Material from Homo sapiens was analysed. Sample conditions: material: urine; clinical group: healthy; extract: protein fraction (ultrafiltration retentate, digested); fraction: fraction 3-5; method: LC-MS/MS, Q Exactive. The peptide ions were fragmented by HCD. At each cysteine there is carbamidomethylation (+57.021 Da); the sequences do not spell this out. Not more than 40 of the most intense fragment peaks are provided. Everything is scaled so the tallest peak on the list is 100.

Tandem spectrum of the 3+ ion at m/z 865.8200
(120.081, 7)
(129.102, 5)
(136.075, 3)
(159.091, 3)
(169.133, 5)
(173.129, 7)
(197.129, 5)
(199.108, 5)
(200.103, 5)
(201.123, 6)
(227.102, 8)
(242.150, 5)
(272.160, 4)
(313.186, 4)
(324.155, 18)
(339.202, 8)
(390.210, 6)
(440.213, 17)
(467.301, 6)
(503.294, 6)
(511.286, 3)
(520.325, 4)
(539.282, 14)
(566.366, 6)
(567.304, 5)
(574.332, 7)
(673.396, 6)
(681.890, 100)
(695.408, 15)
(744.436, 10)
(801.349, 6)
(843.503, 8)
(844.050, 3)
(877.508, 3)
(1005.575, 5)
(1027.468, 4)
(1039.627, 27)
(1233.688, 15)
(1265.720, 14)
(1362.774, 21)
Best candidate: (pyro)-QSLQVKPLQVEPPEPVVAVALGASR
Estimated confidence: 0.99
Modifications: cyclisation to pyroglutamate on the N-terminus
Molecular formula: C117H195N31O35
Theoretical neutral mass: 2594.4432 Da
Precursor error: -1.9 ppm
From protein: Mucosal addressin cell adhesion molecule 1 (MADCAM1, Q13477)
Protein's organism: Homo sapiens
Residues the ladder does not order: Q1-Q4, K6-L8, V10-E11, P13-E14, P15-V16, G22-R25
Fragment matches: internal PV-28 at 169.133 | internal SL-28 at 173.129 | internal PV at 197.129 | internal EP-28 at 199.108 | internal SL at 201.123 | internal EP at 227.102 | internal LQ at 242.150 | internal ALGA at 313.186 | internal EPP at 324.155 | internal PLQ at 339.202 | y4 at 390.210 | b4 at 440.213 | internal KPLQ at 467.301 | y5 at 503.294 | a5 at 511.286 | b5 at 539.282 | y6 at 574.332 | y7 at 673.396 | y14(2+) at 681.890 | y8 at 744.436 | y9 at 843.503 | b8 at 877.508 | b9 at 1005.575 | y11 at 1039.627 | b11 at 1233.688 | y13 at 1265.720 | y14 at 1362.774